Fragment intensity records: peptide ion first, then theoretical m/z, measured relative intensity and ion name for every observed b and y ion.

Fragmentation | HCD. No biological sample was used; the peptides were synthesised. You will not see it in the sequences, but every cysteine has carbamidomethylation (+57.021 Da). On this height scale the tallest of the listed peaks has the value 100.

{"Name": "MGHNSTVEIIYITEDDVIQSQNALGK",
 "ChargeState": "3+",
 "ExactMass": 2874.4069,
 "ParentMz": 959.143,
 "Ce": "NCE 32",
 "moz": [969.446, 1082.530, 856.362, 204.134, 717.389, 958.532, 845.448, 1245.593, 317.218, 485.227, 727.319, 502.298, 541.769, 1517.744, 388.255, 1358.677, 428.685, 1287.654, 623.300, 630.357, 1172.627, 147.113, 1057.600, 1416.697, 440.171, 628.251, 326.128, 527.203, 730.366, 1630.828, 1459.725],
 "RelativeIntensity": [100, 68, 60, 54, 52, 47, 40, 35, 28, 28, 24, 23, 23, 18, 16, 16, 15, 15, 14, 13, 13, 10, 9, 9, 8, 8, 7, 6, 4, 3, 2],
 "assignment": ["b9+", "b10+", "b8+", "y2+", "y7+", "y9+", "y8+", "b11+", "y3+", "b9++", "b7+", "y5+", "b10++", "y14+", "y4+", "b12+", "b8++", "y12+", "b11++", "y6+", "y11+", "y1+", "y10+", "y13+", "b4+", "b6+", "b3+", "b5+", "b13++", "y15+", "b13+"]}

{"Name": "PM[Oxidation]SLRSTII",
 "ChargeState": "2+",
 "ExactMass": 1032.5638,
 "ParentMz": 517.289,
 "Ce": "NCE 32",
 "moz": [395.200, 936.518, 245.095, 451.742, 132.102, 902.476, 702.451, 245.186, 589.367, 344.676, 332.127, 301.160, 601.313],
 "RelativeIntensity": [100, 75, 50, 48, 44, 40, 18, 16, 12, 7, 6, 5, 5],
 "assignment": ["b7++", "y8+", "b2+", "b8++", "y1+", "b8+", "y6+", "y2+", "y5+", "b6++", "b3+", "b5++", "b5+"]}

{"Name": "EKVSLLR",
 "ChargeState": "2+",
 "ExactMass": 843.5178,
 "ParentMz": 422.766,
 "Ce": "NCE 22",
 "moz": [587.388, 488.319, 358.245, 357.213, 401.287, 288.203, 175.119, 258.145],
 "RelativeIntensity": [100, 67, 19, 15, 11, 10, 7, 7],
 "assignment": ["y5+", "y4+", "y6++", "b3+", "y3+", "y2+", "y1+", "b2+"]}

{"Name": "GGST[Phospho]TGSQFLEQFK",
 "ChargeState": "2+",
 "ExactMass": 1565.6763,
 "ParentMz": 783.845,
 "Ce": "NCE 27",
 "moz": [1083.547, 551.282, 811.435, 1184.595, 1026.526, 664.366, 422.240, 294.181, 939.493, 147.113, 202.082, 726.824, 383.096, 115.050, 592.801],
 "RelativeIntensity": [100, 43, 39, 33, 30, 27, 24, 23, 20, 13, 5, 5, 4, 2, 2],
 "assignment": ["y9+", "y4+", "y6+", "y10+", "y8+", "y5+", "y3+", "y2+", "y7+", "y1+", "b3+", "y12++", "b4+", "b2+", "y10++"]}

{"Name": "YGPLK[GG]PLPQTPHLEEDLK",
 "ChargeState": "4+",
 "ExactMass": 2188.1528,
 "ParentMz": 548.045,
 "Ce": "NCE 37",
 "moz": [980.505, 260.197, 653.836, 147.113, 318.145, 1081.552, 673.367, 746.393, 883.452, 633.309, 221.092, 431.229, 442.230, 490.756, 504.266, 1306.664, 375.224, 770.420, 710.378, 541.280, 1209.611, 605.309, 385.713, 337.187, 436.226],
 "RelativeIntensity": [100, 97, 75, 56, 38, 37, 34, 32, 28, 25, 23, 23, 19, 15, 15, 14, 11, 10, 8, 7, 6, 5, 4, 3, 3],
 "assignment": ["y8+", "y2+", "y11++", "y1+", "b3+", "y9+", "b5+", "y6+", "y7+", "y5+", "b2+", "b4+", "y7++", "y8++", "y4+", "y11+", "y3+", "b6+", "y12++", "y9++", "y10+", "y10++", "b6++", "b5++", "y11+++"]}

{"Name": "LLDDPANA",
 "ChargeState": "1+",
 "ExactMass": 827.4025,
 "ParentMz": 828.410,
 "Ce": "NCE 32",
 "moz": [372.188, 204.098, 457.229, 227.175, 625.319, 342.202, 275.135, 487.215, 554.282, 739.362],
 "RelativeIntensity": [100, 32, 30, 25, 15, 13, 11, 9, 9, 7],
 "assignment": ["y4+", "y2+", "b4+", "b2+", "b6+", "b3+", "y3+", "y5+", "b5+", "b7+"]}

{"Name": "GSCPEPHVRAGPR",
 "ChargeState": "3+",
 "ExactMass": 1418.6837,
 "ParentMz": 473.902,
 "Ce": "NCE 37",
 "moz": [445.259, 558.307, 509.781, 175.119, 145.061, 396.733, 400.230, 889.511, 328.204, 329.193, 305.091, 655.400],
 "RelativeIntensity": [100, 89, 10, 5, 4, 4, 4, 3, 2, 2, 1, 1],
 "assignment": ["y8++", "y10++", "y9++", "y1+", "b2+", "y7++", "y4+", "y8+", "y6++", "y3+", "b3+", "y6+"]}

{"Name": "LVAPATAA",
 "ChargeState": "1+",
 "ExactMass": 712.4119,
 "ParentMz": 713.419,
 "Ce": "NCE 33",
 "moz": [430.230, 262.140, 501.267, 213.160, 284.197, 333.177, 452.287, 553.334, 161.092],
 "RelativeIntensity": [100, 25, 20, 19, 10, 6, 4, 4, 2],
 "assignment": ["y5+", "y3+", "y6+", "b2+", "b3+", "y4+", "b5+", "b6+", "y2+"]}

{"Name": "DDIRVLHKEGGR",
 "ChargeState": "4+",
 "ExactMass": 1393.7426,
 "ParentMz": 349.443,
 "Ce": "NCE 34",
 "moz": [418.204, 342.183, 289.162, 546.299, 388.904, 273.653, 351.209, 175.119, 427.246, 398.725, 232.140, 231.061, 228.458, 448.259, 500.246, 683.358, 250.627, 526.310, 599.315],
 "RelativeIntensity": [100, 72, 67, 48, 35, 23, 21, 14, 11, 10, 7, 5, 4, 4, 4, 4, 1, 1, 1],
 "assignment": ["y4+", "y6++", "y3+", "y5+", "y10+++", "y5++", "y9+++", "y1+", "y11+++", "y7++", "y2+", "b2+", "y6+++", "y8++", "b4+", "y6+", "b4++", "y9++", "b5+"]}

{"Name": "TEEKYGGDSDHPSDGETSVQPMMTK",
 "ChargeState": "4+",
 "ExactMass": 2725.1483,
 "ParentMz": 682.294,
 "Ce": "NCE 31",
 "moz": [607.294, 852.835, 735.353, 231.098, 379.201, 788.313, 248.160, 360.140, 946.874, 304.151, 834.421, 1219.486, 510.241, 759.803, 651.298, 147.113, 903.358, 921.453, 880.368, 488.235, 568.892, 610.247, 616.270, 996.409, 1082.427, 417.714, 602.575, 702.289, 708.320, 923.901, 1022.501, 1060.438, 525.878],
 "RelativeIntensity": [100, 31, 17, 15, 15, 15, 14, 14, 13, 10, 10, 10, 9, 9, 8, 7, 7, 7, 5, 4, 4, 4, 3, 3, 3, 2, 2, 2, 2, 2, 2, 2, 1],
 "assignment": ["y5+", "b16++", "y6+", "b2+", "y3+", "b15++", "y2+", "b3+", "b18++", "y5++", "y7+", "b11+", "y4+", "b14++", "b5+", "y1+", "b17++", "y8+", "b8+", "b4+", "b16+++", "b11++", "y17+++", "b19++", "b10+", "y7++", "b17+++", "b13++", "b6+", "y17++", "y9+", "b20++", "b15+++"]}